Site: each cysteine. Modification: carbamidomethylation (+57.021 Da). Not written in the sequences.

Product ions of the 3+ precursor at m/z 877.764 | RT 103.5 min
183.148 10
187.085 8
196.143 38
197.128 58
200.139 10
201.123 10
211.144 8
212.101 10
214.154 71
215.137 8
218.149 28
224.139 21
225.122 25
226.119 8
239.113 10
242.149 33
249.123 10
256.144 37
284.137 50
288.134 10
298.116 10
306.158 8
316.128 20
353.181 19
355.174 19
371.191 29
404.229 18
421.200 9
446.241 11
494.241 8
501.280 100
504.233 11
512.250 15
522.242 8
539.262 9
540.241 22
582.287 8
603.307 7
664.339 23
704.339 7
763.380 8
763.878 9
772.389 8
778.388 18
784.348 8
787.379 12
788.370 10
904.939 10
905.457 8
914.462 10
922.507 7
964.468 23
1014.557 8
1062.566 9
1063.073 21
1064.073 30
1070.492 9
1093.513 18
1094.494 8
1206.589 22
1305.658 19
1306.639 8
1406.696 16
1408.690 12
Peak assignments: 218.149 y2 +AK; 404.229 y3 +W; 501.280 y4 +P; 664.339 y5 +Y; 778.388 y6 +N; 964.468 y7 +W; 1093.513 y8 +E; 1206.589 y9 +L; 1305.658 y10 +V; 1406.696 y11 +T; 772.389 y12^2+ +H; 242.149 b2 +QL; 371.191 b3 +E; 704.339 b5 +WF; 200.139 y2-H2O; 201.123 y2-NH3; 763.380 y12-H2O^2+; 763.878 y12-NH3^2+; 904.939 y14-H2O^2+; 224.139 b2-H2O; 225.122 b2-NH3; 353.181 b3-H2O; 539.262 b4-H2O; 540.241 b4-NH3; 787.379 b6-H2O; 788.370 b6-NH3; 1070.492 b8-H2O; 214.154 a2; 239.113 internal HT; 249.123 internal FT; 256.144 internal PW-CO; 284.137 internal PW; 288.134 internal EW-CO; 298.116 internal EW-H2O; 316.128 internal EW; 355.174 internal PWA; 421.200 internal PWH; 522.242 internal TPWH
Putative IDs:
* QLEWFTPWHTVLEWNYPWAK - 99%
Modified residues: none
Chemical formula: C131H171N29O30
Theoretical neutral mass: 2630.2747 Da
Matched intensity: 70%
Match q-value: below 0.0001
From protein: Acetate--CoA ligase (acsA, A0A0K2GF43)
Residues: 51-70
Protein's organism: Nitrospira moscoviensis
Precursor neutral mass: 2630.270 Da
Stretches of unproven order: Q1-L2, W4-F5, T6-W8, A19-K20

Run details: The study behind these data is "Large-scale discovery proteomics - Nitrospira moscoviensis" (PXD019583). Sample organism: Nitrospira moscoviensis. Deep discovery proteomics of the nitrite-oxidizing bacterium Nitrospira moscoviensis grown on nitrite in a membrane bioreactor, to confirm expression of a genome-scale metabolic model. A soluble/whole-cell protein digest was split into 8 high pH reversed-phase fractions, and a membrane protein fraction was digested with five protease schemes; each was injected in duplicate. The sample: run type: fraction series; strain: M-1; genome: NZ_CP011801.1; material: cells; medium: NOB mineral salts medium with nitrite; setting: membrane bioreactor, steady state; extract: soluble protein fraction, high pH reversed-phase fractionated; fraction: high pH fraction 8. The protease used was trypsin. Mass spectrometer used: Q Exactive.